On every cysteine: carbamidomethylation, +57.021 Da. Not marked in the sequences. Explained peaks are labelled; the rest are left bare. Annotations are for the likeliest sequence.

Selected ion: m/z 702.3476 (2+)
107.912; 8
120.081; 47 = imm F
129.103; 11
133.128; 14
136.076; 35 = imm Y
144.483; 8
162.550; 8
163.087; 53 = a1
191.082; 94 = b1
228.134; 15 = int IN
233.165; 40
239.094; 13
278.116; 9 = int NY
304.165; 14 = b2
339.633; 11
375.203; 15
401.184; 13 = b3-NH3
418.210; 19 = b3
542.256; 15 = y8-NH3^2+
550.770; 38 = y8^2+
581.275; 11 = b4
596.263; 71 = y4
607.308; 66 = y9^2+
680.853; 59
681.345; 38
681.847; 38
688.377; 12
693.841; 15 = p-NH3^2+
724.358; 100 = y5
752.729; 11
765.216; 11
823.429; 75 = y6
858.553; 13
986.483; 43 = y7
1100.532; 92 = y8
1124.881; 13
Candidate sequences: {"[+43.0058]-FINYVKNCFR": "99%"}
Chemical formula: C64H94N18O16S
Calculated monoisotopic mass: 1402.6816 Da
Error: -0.7 ppm
Protein: Nucleophosmin (NPM1, P06748)
Protein positions: 268-277
Neutral mass: 1402.681 Da

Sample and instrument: The analysed material came from Homo sapiens. Conditions of this sample: strain: Jurkat; extract: K-GG peptide immunoprecipitation; method: SILAC triple labelling (light/medium/heavy), basic reversed-phase fractionation; fraction: basic reversed-phase fraction 2. Enzyme: trypsin. Fragment ions were generated by HCD.